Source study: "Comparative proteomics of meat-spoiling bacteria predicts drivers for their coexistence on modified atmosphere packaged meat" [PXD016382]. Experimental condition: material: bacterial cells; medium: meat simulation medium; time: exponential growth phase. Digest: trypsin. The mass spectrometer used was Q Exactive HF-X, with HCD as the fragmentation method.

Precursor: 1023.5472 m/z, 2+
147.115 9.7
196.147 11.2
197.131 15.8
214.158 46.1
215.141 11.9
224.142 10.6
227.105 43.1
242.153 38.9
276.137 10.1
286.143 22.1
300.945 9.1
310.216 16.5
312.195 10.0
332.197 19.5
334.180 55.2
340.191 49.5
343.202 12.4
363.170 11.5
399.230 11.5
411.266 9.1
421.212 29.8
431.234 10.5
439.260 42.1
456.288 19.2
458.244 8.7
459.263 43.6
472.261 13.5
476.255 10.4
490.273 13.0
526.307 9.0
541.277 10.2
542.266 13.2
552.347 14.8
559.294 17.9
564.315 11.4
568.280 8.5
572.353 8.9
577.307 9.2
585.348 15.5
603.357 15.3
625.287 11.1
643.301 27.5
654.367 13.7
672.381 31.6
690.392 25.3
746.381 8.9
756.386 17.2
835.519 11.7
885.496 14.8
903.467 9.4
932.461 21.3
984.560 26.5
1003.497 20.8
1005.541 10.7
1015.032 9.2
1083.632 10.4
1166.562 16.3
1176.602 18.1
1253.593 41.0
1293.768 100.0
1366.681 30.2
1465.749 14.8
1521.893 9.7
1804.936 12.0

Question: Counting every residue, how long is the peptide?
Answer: Number of residues: 18.

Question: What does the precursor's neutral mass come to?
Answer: Using (m/z − 1.00728) × 2, the mass is 2045.080 Da.

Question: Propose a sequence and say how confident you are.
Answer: QIPEIVISYAWDDAIGQK
Assignment confidence: confident, 99%

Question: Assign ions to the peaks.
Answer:
147.115	y1
214.158	a2
224.142	b2-H2O
242.153	b2
332.197	y3
340.191	int. IPE
439.260	int. PEIV
552.347	int. PEIVI
564.315	b5-NH3
746.381	y7
932.461	y8
1003.497	y9
1015.032	prec-NH3++
1166.562	y10
1253.593	y11
1366.681	y12
1465.749	y13
1804.936	y16